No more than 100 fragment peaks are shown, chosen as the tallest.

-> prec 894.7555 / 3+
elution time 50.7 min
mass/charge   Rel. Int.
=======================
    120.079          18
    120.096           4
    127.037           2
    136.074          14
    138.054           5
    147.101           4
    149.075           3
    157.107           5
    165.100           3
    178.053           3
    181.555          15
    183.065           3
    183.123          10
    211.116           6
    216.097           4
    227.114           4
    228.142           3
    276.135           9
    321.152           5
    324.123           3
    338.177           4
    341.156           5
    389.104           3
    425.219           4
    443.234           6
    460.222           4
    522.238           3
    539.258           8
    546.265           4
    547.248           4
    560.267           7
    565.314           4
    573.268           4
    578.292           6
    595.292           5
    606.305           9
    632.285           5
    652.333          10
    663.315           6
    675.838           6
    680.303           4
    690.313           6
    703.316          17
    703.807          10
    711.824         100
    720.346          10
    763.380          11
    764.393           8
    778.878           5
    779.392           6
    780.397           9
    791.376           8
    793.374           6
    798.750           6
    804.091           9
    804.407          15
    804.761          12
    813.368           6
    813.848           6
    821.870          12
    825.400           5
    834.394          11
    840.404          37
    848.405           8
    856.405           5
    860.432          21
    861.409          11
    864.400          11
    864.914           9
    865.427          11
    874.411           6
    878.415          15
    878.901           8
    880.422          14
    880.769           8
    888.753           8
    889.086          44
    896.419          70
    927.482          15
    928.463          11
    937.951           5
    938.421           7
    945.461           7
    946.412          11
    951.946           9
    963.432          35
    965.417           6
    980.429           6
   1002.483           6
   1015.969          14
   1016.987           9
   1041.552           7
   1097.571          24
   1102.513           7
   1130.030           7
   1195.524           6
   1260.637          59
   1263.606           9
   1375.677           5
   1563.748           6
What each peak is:
338.177,y2 +RY
425.219,y3 +S
539.258,y4 +N
652.333,y5 +I
780.397,y6 +Q
927.482,y7 +F
1097.571,y9 +GI
1260.637,y10 +Y
1375.677,y11 +D
1563.748,y13 +ST
860.432,y14++ +R
1263.606,y22++
228.142,b2 +RA
165.100,b3++ +T
443.234,b4 +N
606.305,b5 +Y
720.346,b6 +N
791.376,b7 +A
848.405,b8 +G
963.432,b9 +D
560.267,b10++ +R
711.824,b13++ +STD
821.870,b15++ +YG
878.415,b16++ +I
951.946,b17++ +F
1015.969,b18++ +Q
321.152,y2-NH3
522.238,y4-NH3
763.380,y6-NH3
937.951,y16-NH3++
211.116,b2-NH3
703.316,b6-NH3
946.412,b9-NH3
1102.513,b10-NH3
888.753,precursor-H2O+++
889.086,precursor-NH3+++
216.097,int TN
276.135,int FQ
120.079,immonium F
136.074,immonium Y
Top candidate: RATNYNAGDRSTDYGIFQINSRY, 99%
Theoretical neutral mass: 2681.2582 Da
Bonds covered: 20 of 22
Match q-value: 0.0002
Protein's organism: Homo sapiens
Neutral mass: 2681.245 Da

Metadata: Material from Homo sapiens was analysed. The peptides went into the measurement without being digested by a protease. The instrument in this experiment was Orbitrap Eclipse; ions were fragmented by HCD.